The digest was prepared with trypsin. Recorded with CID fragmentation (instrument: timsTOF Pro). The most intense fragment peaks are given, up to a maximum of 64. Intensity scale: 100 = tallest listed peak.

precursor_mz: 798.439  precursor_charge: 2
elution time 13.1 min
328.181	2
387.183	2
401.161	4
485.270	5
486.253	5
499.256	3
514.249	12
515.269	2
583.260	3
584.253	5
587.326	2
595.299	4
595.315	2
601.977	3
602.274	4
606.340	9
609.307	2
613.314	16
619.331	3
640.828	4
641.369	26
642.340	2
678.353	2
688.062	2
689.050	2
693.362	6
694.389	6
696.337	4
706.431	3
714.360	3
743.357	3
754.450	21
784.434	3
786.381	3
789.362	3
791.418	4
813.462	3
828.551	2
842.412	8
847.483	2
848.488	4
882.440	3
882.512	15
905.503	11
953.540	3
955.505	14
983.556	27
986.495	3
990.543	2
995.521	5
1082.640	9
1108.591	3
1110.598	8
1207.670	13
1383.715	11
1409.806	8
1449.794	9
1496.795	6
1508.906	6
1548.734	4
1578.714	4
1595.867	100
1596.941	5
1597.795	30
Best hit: GEVN(+0.98)LVKTTGLHAAGK
Chance of being right: 40%
Not ruled out: something else (prob. 60%)
Precursor neutral mass: 1594.863 Da
Fragment annotation: 983.556 y10 | 1082.640 y11 +V | 1409.806 y14 +VN(+0.98)L | 401.161 b4 | 514.249 b5 +L | 613.314 b6 +V | 1449.794 b15 | 595.315 b6-H2O | 486.253 a5 | 1595.867 prec